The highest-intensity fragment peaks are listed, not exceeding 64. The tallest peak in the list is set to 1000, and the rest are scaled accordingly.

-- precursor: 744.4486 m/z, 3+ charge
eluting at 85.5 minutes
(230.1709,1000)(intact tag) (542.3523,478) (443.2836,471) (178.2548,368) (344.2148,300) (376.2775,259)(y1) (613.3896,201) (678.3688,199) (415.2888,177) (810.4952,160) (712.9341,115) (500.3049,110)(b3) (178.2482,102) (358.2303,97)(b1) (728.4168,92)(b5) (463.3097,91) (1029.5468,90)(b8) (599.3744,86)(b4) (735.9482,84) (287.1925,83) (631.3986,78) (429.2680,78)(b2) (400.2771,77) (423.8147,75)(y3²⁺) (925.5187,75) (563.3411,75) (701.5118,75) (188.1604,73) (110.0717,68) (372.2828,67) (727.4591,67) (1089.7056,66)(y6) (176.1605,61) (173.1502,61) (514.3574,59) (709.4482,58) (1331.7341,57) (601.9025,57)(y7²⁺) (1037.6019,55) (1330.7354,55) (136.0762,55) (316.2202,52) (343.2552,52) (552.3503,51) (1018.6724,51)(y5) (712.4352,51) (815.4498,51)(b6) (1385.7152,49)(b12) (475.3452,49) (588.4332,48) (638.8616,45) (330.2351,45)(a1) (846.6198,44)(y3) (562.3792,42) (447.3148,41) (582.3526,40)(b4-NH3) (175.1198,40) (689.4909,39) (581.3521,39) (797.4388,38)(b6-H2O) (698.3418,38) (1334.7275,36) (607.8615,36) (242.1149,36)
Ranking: {"[TMT6plex]-QAAVESVDLAGDIK[TMT6plex]K[TMT6plex]": "99%"}
Modified residues: a TMT 6/10/11-plex tag on the N-terminus, a TMT 6/10/11-plex tag on K14 and a TMT 6/10/11-plex tag on K15 | Calculated monoisotopic mass: 2230.3141 Da | Error: +4.4 ppm | Cleavages seen: 11 of 14 | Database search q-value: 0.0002 | Organism: Desulfitobacterium hafniense | Precursor neutral mass: 2230.324 Da

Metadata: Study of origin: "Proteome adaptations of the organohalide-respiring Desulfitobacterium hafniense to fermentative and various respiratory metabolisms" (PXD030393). In terms of species, the sample is from Desulfitobacterium hafniense DCB-2. For digestion, trypsin was used. Instrument used: Orbitrap Fusion Lumos. Fragmentation used: HCD.